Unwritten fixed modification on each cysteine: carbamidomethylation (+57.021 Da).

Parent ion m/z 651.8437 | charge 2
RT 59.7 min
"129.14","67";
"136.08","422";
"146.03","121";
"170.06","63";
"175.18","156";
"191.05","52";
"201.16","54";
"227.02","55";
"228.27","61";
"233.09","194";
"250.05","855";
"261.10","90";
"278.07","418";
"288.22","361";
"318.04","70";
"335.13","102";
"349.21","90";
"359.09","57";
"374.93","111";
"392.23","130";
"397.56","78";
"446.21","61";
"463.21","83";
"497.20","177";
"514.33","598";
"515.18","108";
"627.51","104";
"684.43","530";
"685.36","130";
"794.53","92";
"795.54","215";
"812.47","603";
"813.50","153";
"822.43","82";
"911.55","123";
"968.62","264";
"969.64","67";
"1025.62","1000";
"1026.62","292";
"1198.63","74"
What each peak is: 136.08 immonium Y, 175.18 y_1, 250.05 a_2, 261.10 b_2-NH3, 278.07 b_2, 288.22 y_2, 318.04 b_3-NH3, 335.13 b_3, 392.23 b_4, 463.21 a_5, 497.20 y_4-NH3, 514.33 y_4, 515.18 y_4 M+1, 627.51 y_5, 684.43 y_6, 685.36 y_6 M+1, 794.53 y_7-H2O, 795.54 y_7-NH3, 812.47 y_7, 813.50 y_7 M+1, 911.55 y_8, 968.62 y_9, 969.64 y_9 M+1, 1025.62 y_10, 1026.62 y_10 M+1
Peptide: NYGGVQGLPELR
How sure: confident
Mods: none | Molecular formula: C57H91N17O18 | Calculated mass: 1301.6728 Da | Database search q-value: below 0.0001 | Source protein: Putative aminotransferase MSMEG_6286/MSMEI_6121 (MSMEG_6286, A0R5R7) | Residues: 71-82 | Organism: Mycolicibacterium smegmatis | Stretches of unproven order: N1-Y2, P9-E10

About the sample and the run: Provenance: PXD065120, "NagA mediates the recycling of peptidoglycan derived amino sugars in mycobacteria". Material from Mycolicibacterium smegmatis was analysed. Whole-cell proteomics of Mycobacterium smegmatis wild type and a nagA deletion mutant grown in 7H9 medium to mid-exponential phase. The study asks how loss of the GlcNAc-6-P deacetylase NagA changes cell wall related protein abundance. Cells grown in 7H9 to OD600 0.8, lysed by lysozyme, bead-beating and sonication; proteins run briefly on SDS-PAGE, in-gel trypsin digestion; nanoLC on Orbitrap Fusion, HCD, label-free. Conditions of this sample: material: whole cells; medium: Middlebrook 7H9; time: mid-exponential phase (OD600 0.8); genotype: wild type. Peptides were generated by digestion with trypsin. Analysis was carried out on Orbitrap Fusion. Expect fragment mass errors of up to 0.5 m/z.